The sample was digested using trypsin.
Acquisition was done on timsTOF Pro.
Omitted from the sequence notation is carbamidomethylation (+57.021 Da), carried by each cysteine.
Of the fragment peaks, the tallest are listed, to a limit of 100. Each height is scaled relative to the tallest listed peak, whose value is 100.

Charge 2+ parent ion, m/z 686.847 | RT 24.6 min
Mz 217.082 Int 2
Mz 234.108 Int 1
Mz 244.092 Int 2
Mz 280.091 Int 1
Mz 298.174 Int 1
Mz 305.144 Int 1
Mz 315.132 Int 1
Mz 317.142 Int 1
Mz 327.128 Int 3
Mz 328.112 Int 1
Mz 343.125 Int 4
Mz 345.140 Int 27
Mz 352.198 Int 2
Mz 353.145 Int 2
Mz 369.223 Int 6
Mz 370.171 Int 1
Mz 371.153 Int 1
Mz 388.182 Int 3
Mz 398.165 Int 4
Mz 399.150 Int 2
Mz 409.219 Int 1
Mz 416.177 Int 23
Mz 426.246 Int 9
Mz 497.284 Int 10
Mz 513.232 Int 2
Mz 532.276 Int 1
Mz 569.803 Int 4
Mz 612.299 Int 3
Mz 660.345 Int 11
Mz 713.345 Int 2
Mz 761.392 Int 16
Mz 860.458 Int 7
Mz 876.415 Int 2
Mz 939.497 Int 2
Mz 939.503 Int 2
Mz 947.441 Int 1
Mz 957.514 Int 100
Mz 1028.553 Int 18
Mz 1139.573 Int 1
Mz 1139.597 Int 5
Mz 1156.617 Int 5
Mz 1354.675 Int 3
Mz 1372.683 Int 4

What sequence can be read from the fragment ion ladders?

Precursor m/z = 686.847, charge = 2+, neutral mass = 1371.679 Da.

The y-ion series, read from the C-terminus, with a start of 19.018 (water plus a proton):
y? 369.223: +350.205 = residues not identified by this step
y? 426.246: +57.023 = G
y? 497.284: +71.038 = A
y? 660.345: +163.061 = Y
y? 761.392: +101.047 = T
y? 860.458: +99.066 = V
y? 957.514: +97.056 = P
y? 1028.553: +71.039 = A
y? 1156.617: +128.064 = Q
From the end of the y ladder to the whole peptide (MH+): 216.07 = a gap consistent with D + T, or E + S

b series, N-terminal end first, starting from the mass of a proton (1.007):
b2 217.082: +216.075 = a gap consistent with D + T, or E + S
b3 345.140: +128.058 = Q
b4 416.177: +71.037 = A
b5 513.232: +97.055 = P
b6 612.299: +99.067 = V
b7 713.345: +101.046 = T
b8 876.415: +163.070 = Y
b9 947.441: +71.026 = A

So far the sequence reads <gap 216.075>QAPVTYAG<gap 350.205>, with masses in place of the unread parts.

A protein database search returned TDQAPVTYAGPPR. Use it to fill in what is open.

The gap of 216.075 is TD, calculated 216.075.
The gap of 350.205 is PPR, calculated 350.207.
The peptide's calculated mass is 1371.678 Da.

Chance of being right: 99%
Ion assignments:
b2	217.082
internal DQ	244.092
internal PVT	298.174
internal DQA	315.132
a3	317.142
b3-H2O	327.128
b3-NH3	328.112
b3	345.140
y3-NH3	352.198
y3	369.223
a4	388.182
b4-H2O	398.165
b4-NH3	399.150
y4-NH3	409.219
b4	416.177
y4	426.246
y5	497.284
b5	513.232
internal PVTYA	532.276
y11-H2O 2+	569.803
b6	612.299
y6	660.345
b7	713.345
y7	761.392
y8	860.458
b8	876.415
y9-H2O	939.503
b9	947.441
y9	957.514
y10	1028.553
y11-NH3	1139.573
y11	1156.617
prec	1372.683